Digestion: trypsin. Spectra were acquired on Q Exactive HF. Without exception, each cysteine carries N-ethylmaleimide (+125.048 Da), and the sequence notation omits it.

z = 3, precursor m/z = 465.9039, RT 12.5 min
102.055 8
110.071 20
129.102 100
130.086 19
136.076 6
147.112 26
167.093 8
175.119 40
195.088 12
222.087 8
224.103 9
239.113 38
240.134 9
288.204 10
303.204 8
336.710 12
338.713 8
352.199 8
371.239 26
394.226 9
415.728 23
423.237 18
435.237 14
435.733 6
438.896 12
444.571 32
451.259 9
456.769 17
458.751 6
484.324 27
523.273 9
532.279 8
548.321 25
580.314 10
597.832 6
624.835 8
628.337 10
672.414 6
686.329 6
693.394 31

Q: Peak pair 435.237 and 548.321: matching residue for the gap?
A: Spacing 113.084 -> leucine or isoleucine (L/I), residue mass 113.084.

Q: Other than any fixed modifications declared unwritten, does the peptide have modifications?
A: Yes, the peptide bears oxidation on M1 and oxidation on M9.

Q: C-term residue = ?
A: R, arginine.

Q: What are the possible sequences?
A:
#1 M[Oxidation]GKEEEKLM[Oxidation]IR	firm

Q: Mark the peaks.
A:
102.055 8 imm(E)
110.071 20 none
129.102 100 none
130.086 19 none
136.076 6 none
147.112 26 none
167.093 8 none
175.119 40 y1
195.088 12 none
222.087 8 none
224.103 9 none
239.113 38 none
240.134 9 none
288.204 10 y2
303.204 8 none
336.710 12 none
338.713 8 y5^2
352.199 8 none
371.239 26 y3-CH4SO
394.226 9 y6-H2O^2
415.728 23 none
423.237 18 none
435.237 14 y3
435.733 6 none
438.896 12 none
444.571 32 parent-CH4SO^3
451.259 9 none
456.769 17 none
458.751 6 y7-H2O^2
484.324 27 y4-CH4SO
523.273 9 y8-H2O^2
532.279 8 y8^2
548.321 25 y4
580.314 10 none
597.832 6 none
624.835 8 y10^2
628.337 10 none
672.414 6 none
686.329 6 none
693.394 31 none

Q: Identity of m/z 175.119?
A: The identity of the m/z 175.119 peak is y1: the last residue (R), charge 1+.